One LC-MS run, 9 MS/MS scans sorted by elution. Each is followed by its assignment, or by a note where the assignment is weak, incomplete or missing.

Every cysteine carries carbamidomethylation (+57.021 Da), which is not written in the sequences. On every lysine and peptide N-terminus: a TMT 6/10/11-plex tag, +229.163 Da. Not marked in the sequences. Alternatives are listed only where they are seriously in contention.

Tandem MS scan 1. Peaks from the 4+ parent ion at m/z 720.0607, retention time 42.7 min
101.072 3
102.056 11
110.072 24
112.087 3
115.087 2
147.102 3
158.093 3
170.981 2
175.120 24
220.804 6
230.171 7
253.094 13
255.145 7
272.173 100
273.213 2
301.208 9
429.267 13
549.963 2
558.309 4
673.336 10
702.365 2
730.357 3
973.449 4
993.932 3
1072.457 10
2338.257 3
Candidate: AQEDGQDS[Phospho]EDGPRGGSSEELHDPR [doubtful]; alternatively AQEDGQDSEDGPRGGSS[Phospho]EELHDPR [doubtful]; alternatively AQEDGQDSEDGPRGGS[Phospho]SEELHDPR [doubtful]
The doubt is over which residue is modified.
From protein: Isoform 2 of Hepatoma-derived growth factor-related protein 2 (Hdgfl2, Q3UMU9-2)
Species: Mus musculus
Fragment assignments (top candidate):
y1: 175.120
y2: 272.173
b1: 301.208
b2: 429.267
b3: 558.309
b4: 673.336
b5: 730.357
b7: 973.449
y1-NH3: 158.093
y2-NH3: 255.145
a1: 273.213
a5: 702.365
HD internal: 253.094
imm. Q: 101.072
imm. E: 102.056
imm. H: 110.072
imm. R-NH3: 112.087
whole tag: 230.171

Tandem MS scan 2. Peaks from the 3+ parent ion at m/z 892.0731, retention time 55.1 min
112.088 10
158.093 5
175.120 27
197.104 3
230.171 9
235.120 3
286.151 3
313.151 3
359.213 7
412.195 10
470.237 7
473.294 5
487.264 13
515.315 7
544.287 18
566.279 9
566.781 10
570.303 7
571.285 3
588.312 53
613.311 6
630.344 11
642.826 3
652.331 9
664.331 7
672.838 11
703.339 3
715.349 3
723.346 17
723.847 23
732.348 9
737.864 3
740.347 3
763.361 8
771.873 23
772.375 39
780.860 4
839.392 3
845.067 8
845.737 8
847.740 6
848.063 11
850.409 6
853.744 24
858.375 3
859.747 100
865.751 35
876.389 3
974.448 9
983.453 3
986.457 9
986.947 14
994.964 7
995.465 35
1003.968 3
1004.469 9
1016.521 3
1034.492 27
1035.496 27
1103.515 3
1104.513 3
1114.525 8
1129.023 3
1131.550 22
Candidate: ERDSGLEDGRES[Phospho]PSFDTPSQR [confident]
PTMs: phosphorylation on S12
From protein: Sodium-driven chloride bicarbonate exchanger (Slc4a10, Q5DTL9)
Species: Mus musculus
Fragment assignments:
y1: 175.120
y4: 487.264
y5: 588.312
y6: 703.339
y7: 850.409
y9: 1034.492
b1: 359.213
b2: 515.315
b3: 630.344
b7: 1016.521
b8: 1131.550
b8²⁺: 566.279
b10²⁺: 672.838
y1-NH3: 158.093
y2-NH3: 286.151
y4-NH3: 470.237
y5-H2O: 570.303
y5-NH3: 571.285
y10-H3PO4: 1103.515
y13-H3PO4²⁺: 723.346
y14-H3PO4²⁺: 780.860
b3-NH3: 613.311
b8-NH3: 1114.525
b10-NH3²⁺: 664.331
b12-H3PO4²⁺: 771.873
b16-H3PO4²⁺: 994.964
PSQ internal: 313.151
imm. R-NH3: 112.088
whole tag: 230.171
b8²⁺ iso1: 566.781
y13-H3PO4²⁺ iso1: 723.847
b12-H3PO4²⁺ iso1: 772.375
y9 iso1: 1035.496
y10-H3PO4 iso1: 1104.513

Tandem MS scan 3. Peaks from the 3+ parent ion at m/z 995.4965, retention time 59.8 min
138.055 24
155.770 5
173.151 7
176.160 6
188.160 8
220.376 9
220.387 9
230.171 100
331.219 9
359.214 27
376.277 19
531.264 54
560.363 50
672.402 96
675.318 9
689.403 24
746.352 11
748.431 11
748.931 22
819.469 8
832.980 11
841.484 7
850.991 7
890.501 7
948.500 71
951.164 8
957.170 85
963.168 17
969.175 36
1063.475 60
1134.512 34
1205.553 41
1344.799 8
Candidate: EGDGSATTDAAPATS[Phospho]PKAEEPSK [fairly confident]; alternatively EGDGSATTDAAPAT[Phospho]SPKAEEPSK [doubtful]
The doubt is over which residue is modified.
PTMs: phosphorylation on S15
From protein: Neuromodulin (Gap43, P06837)
Species: Mus musculus
Fragment assignments (top candidate):
y1: 376.277
y3: 560.363
y4: 689.403
y8²⁺: 672.402
b1: 359.214
b3: 531.264
b5: 675.318
b6: 746.352
b9: 1063.475
b10: 1134.512
b11: 1205.553
y12-H3PO4²⁺: 841.484
a1: 331.219
whole tag: 230.171

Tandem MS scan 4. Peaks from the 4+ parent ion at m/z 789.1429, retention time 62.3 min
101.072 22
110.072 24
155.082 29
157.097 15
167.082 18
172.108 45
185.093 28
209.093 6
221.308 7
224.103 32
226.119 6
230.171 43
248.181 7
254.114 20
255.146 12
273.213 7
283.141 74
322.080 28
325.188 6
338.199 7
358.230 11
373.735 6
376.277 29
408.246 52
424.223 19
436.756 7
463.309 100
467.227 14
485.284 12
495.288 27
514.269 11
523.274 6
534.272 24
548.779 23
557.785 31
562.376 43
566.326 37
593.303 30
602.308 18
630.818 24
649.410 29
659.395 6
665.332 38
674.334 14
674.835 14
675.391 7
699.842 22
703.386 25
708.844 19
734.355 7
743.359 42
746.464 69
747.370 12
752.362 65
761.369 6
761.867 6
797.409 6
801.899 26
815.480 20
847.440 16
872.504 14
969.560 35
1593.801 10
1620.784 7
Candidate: GAHAHSGPTSAGSSSVPSPGQPGS[Phospho]PSVSK [confident]
PTMs: phosphorylation on S24
From protein: Protein piccolo (Pclo, Q9QYX7)
Species: Mus musculus
Fragment assignments:
y1: 376.277
y2: 463.309
y3: 562.376
y4: 649.410
y5: 746.464
y5²⁺: 373.735
y8²⁺: 534.272
b2: 358.230
b3: 495.288
b4: 566.326
b5: 703.386
b7: 847.440
b7²⁺: 424.223
b9²⁺: 523.274
b11²⁺: 602.308
b12²⁺: 630.818
b13²⁺: 674.334
b15²⁺: 761.369
b16: 1620.784
y6-H3PO4: 815.480
y6-H3PO4²⁺: 408.246
y7-H3PO4: 872.504
y7-H3PO4²⁺: 436.756
y8-H3PO4: 969.560
y8-H3PO4²⁺: 485.284
b9-H2O²⁺: 514.269
b10-H2O²⁺: 557.785
b11-H2O²⁺: 593.303
b13-H2O²⁺: 665.332
b14-H2O²⁺: 708.844
b15-H2O²⁺: 752.362
b16-H2O²⁺: 801.899
a5: 675.391
GP internal: 155.082
PS-CO internal: 157.097
PS-H2O internal: 167.082
PS internal: 185.093
QP internal: 226.119
PGQ internal: 283.141
PGS[Phospho] internal: 322.080
PSPGQ internal: 467.227
imm. Q: 101.072
imm. H: 110.072
whole tag: 230.171
b13²⁺ iso1: 674.835
b15²⁺ iso1: 761.867

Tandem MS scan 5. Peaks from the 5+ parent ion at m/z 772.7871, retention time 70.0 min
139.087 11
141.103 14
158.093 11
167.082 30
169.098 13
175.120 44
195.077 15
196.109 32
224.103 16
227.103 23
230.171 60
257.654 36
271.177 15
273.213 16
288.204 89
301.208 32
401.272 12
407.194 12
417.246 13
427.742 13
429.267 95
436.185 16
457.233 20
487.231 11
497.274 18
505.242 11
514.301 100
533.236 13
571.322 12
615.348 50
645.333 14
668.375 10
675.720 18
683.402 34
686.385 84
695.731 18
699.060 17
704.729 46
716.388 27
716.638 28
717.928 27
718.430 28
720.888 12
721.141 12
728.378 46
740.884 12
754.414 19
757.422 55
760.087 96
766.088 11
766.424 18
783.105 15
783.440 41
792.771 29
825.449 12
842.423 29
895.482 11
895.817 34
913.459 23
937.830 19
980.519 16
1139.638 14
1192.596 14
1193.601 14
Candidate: AQPSDNAPEKGNKS[Phospho]PSPPPDGS[Phospho]PAATPEIR [tentative]; alternatively AQPSDNAPEKGNKSPS[Phospho]PPPDGS[Phospho]PAATPEIR [tentative]
The doubt is over which residue is modified.
From protein: Myc box-dependent-interacting protein 1 (Bin1, O08539)
Species: Mus musculus
Fragment assignments (top candidate):
y1: 175.120
y2: 288.204
y3: 417.246
y4: 514.301
y4²⁺: 257.654
y5: 615.348
y6: 686.385
y7: 757.422
y8²⁺: 427.742
b1: 301.208
b2: 429.267
b5: 728.378
b6: 842.423
b7: 913.459
b13³⁺: 675.720
y1-NH3: 158.093
y2-NH3: 271.177
y4-NH3: 497.274
y6-H2O: 668.375
y10-H3PO4: 980.519
y12-H3PO4: 1192.596
y13-H3PO4²⁺: 645.333
a1: 273.213
a2: 401.272
AP-CO internal: 141.103
AP internal: 169.098
PE internal: 227.103
PPPD internal: 407.194
whole tag: 230.171
y12-H3PO4 iso1: 1193.601

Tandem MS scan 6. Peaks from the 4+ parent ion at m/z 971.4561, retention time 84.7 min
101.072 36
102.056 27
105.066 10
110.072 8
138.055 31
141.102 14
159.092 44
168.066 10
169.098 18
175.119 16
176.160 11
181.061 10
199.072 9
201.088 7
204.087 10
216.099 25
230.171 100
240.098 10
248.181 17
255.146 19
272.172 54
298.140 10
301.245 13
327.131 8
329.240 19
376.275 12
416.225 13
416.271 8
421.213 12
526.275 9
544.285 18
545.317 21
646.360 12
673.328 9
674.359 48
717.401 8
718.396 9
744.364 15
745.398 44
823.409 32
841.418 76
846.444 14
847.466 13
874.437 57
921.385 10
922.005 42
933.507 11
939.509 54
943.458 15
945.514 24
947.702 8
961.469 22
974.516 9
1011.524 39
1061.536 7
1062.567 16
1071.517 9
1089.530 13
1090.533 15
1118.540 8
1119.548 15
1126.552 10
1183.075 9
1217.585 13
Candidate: VSEEAESQQWDTSKGDQVS[Phospho]QNGLPAEQGSPR [leaning]; alternatively VSEEAESQQWDTS[Phospho]KGDQVSQNGLPAEQGSPR [doubtful]; alternatively VSEEAESQQWDT[Phospho]SKGDQVSQNGLPAEQGSPR [doubtful]
The doubt is over which residue is modified.
From protein: Spectrin beta chain, non-erythrocytic 1 (Sptbn1, Q62261)
Species: Mus musculus
Fragment assignments (top candidate):
y1: 175.119
y2: 272.172
y4: 416.225
y5: 544.285
y6: 673.328
y7: 744.364
y8: 841.418
y8²⁺: 421.213
y10: 1011.524
y20²⁺: 1183.075
b1: 329.240
b2: 416.271
b3: 545.317
b4: 674.359
b5: 745.398
b6: 874.437
b7: 961.469
b8: 1089.530
b9: 1217.585
b16²⁺: 1118.540
y2-NH3: 255.146
y5-H2O: 526.275
y8-H2O: 823.409
b7-H2O: 943.458
b8-H2O: 1071.517
a1: 301.245
a4: 646.360
a5: 717.401
a6: 846.444
a8: 1061.536
PA-CO internal: 141.102
PA internal: 169.098
EA internal: 201.088
SQ internal: 216.099
PAE internal: 298.140
imm. Q: 101.072
imm. E: 102.056
imm. W: 159.092
whole tag: 230.171
b8 iso1: 1090.533

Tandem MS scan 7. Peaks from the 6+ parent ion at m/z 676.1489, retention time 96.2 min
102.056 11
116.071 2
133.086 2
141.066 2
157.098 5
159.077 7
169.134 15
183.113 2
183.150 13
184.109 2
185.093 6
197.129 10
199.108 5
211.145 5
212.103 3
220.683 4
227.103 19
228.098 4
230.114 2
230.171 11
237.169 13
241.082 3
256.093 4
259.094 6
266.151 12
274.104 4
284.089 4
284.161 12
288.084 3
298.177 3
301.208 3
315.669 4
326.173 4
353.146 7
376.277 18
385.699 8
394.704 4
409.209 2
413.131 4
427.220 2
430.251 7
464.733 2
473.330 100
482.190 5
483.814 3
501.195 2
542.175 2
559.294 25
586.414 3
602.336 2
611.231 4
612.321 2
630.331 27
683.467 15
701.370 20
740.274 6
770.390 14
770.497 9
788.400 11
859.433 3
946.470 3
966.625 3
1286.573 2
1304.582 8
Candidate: AEEAASASADGDPSGEEEEPEVTSS[Phospho]DTGAPVSPLPK [doubtful]; alternatively AEEAASASADGDPS[Phospho]GEEEEPEVTSSDTGAPVSPLPK [doubtful]; alternatively AEEAASASADGDPSGEEEEPEVTS[Phospho]SDTGAPVSPLPK [doubtful]; alternatively AEEAASASADGDPSGEEEEPEVTSSDT[Phospho]GAPVSPLPK [doubtful]
The doubt is over which residue is modified.
Fragment assignments (top candidate):
y1: 376.277
y2: 473.330
y2²⁺: 237.169
y3: 586.414
y4: 683.467
y5: 770.497
y7: 966.625
y7²⁺: 483.814
b1: 301.208
b2: 430.251
b3: 559.294
b4: 630.331
b5: 701.370
b6: 788.400
b7: 859.433
b8: 946.470
b12: 1304.582
b4-H2O: 612.321
b6-H2O: 770.390
b12-H2O: 1286.573
a4: 602.336
AS-H2O internal: 141.066
PS-CO internal: 157.098
AS internal: 159.077
PV-CO internal: 169.134
PL-CO internal: 183.150
PS internal: 185.093
PV internal: 197.129
EP-CO internal: 199.108
PL internal: 211.145
AAS-H2O internal: 212.103
EP internal: 227.103
AAS internal: 230.114
EE-H2O internal: 241.082
SAD-H2O internal: 256.093
EE internal: 259.094
PVS-H2O internal: 266.151
SAD internal: 274.104
PVS internal: 284.161
DGD internal: 288.084
SPL internal: 298.177
PEV internal: 326.173
PEVT internal: 427.220
imm. E: 102.056
whole tag: 230.171

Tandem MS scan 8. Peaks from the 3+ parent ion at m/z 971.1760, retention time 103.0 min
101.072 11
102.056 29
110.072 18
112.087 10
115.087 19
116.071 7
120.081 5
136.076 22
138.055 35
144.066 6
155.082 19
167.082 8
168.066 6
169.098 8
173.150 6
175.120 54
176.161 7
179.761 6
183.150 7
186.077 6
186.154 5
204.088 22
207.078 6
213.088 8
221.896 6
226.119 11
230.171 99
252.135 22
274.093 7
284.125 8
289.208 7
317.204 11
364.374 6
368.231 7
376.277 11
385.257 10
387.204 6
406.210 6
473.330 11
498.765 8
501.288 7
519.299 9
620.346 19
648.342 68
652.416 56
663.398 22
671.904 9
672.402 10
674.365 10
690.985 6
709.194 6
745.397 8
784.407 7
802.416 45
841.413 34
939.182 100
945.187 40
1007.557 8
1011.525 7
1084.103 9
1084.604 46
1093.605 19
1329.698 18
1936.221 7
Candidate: STTEPGPPGYSVS[Phospho]PPVPGRSPGLPIR [tentative]; alternatively STTEPGPPGYSVSPPVPGRS[Phospho]PGLPIR [doubtful]; alternatively STTEPGPPGYS[Phospho]VSPPVPGRSPGLPIR [doubtful]; alternatively STTEPGPPGY[Phospho]SVSPPVPGRSPGLPIR [doubtful]
The doubt is over which residue is modified.
From protein: Hepatic and glial cell adhesion molecule (Hepacam, Q640R3)
Species: Mus musculus
Fragment assignments (top candidate):
y1: 175.120
y3: 385.257
y6: 652.416
y13²⁺: 671.904
b1: 317.204
b3: 519.299
b4: 648.342
b5: 745.397
b6: 802.416
y3-NH3: 368.231
b3-H2O: 501.288
b6-H2O: 784.407
a1: 289.208
a4: 620.346
PGP internal: 252.135
EPG internal: 284.125
PGPPG internal: 406.210
imm. E: 102.056
imm. R-NH3: 112.087
imm. Y: 136.076
whole tag: 230.171
y13²⁺ iso1: 672.402

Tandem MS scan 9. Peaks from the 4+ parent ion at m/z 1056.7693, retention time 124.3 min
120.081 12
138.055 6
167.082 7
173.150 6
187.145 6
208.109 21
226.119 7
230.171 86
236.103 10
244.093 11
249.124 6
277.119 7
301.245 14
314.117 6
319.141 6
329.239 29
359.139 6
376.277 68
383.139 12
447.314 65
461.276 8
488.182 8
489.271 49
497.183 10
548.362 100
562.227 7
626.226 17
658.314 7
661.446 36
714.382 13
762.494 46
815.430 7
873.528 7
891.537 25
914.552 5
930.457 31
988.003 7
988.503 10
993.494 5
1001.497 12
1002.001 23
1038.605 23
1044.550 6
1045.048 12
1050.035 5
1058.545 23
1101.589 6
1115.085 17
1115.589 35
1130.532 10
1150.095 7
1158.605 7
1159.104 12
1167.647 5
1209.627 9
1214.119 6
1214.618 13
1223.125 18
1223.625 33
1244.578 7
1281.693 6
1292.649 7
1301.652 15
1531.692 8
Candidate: VCPQTDAENATDNKLISESS[Phospho]PM[Oxidation]NEFETLTAK [leaning]; alternatively VCPQTDAENATDNKLISES[Phospho]SPM[Oxidation]NEFETLTAK [doubtful]
The doubt is over which residue is modified.
From protein: Kinesin-like protein KIF21A (Kif21a, Q9QXL2)
Species: Mus musculus
Fragment assignments (top candidate):
y1: 376.277
y2: 447.314
y3: 548.362
y4: 661.446
y5: 762.494
y6: 891.537
y7: 1038.605
y8: 1167.647
y9: 1281.693
b1: 329.239
b2: 489.271
b4: 714.382
b5: 815.430
b6: 930.457
b7: 1001.497
b8: 1130.532
b9: 1244.578
b12: 1531.692
b14²⁺: 1002.001
b15²⁺: 1058.545
b16²⁺: 1115.085
b17²⁺: 1158.605
b18²⁺: 1223.125
y6-H2O: 873.528
b14-NH3²⁺: 993.494
b15-NH3²⁺: 1050.035
b17-NH3²⁺: 1150.095
b18-H2O²⁺: 1214.119
b18-NH3²⁺: 1214.618
a1: 301.245
a2: 461.276
PQ internal: 226.119
EN internal: 244.093
EF-CO internal: 249.124
EF internal: 277.119
PM[Oxidation]N internal: 359.139
PM[Oxidation]NE internal: 488.182
imm. F: 120.081
whole tag: 230.171
b16²⁺ iso1: 1115.589
b17²⁺ iso1: 1159.104
b18²⁺ iso1: 1223.625

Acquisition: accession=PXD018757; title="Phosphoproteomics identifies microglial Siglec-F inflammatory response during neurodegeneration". Organism of origin: Mus musculus. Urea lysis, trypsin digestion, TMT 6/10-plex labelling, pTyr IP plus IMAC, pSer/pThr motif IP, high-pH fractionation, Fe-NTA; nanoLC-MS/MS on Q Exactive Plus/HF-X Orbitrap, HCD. Sample details: method: TMT labelled, phosphopeptide enrichment, LC-MS/MS. Digestion enzyme: trypsin. The peptide ions were fragmented by HCD.